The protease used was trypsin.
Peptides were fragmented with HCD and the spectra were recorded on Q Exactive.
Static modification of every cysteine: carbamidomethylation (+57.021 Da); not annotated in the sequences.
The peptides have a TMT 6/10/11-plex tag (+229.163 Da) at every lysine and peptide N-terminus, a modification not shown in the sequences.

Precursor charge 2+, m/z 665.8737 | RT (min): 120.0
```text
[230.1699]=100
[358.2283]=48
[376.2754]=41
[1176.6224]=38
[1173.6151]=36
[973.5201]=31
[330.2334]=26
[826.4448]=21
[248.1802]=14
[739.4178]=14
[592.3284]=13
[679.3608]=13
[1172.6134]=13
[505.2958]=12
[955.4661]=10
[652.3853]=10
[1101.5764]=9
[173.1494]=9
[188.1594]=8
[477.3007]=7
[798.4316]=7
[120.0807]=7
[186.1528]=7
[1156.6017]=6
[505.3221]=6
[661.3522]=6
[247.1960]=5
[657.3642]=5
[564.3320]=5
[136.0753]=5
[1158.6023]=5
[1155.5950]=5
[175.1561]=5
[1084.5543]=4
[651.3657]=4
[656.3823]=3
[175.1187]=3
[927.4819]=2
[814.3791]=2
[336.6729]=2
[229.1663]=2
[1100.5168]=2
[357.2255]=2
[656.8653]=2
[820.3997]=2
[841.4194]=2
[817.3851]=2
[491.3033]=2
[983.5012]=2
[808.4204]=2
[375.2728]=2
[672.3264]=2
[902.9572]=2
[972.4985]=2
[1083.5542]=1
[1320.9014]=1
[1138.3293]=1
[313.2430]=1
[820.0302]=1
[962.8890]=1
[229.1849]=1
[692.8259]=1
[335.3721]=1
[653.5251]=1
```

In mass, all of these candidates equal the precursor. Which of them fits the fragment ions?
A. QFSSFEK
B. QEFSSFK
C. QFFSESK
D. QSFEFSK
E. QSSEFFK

Selected: A, QFSSFEK.

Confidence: high
Annotated peaks: 120.08 immonium F | 230.17 cleaved tag | 330.23 a1 | 358.23 b1 | 376.28 y1 | 477.30 a2 | 505.30 b2 | 505.32 y2 | 564.33 a3 | 592.33 b3 | 651.37 a4 | 652.39 y3 | 656.87 parent-H2O^2 | 657.36 parent-NH3^2 | 661.35 b4-H2O | 679.36 b4 | 739.42 y4 | 808.42 b5-H2O | 927.48 a6 | 955.47 b6 | 973.52 y6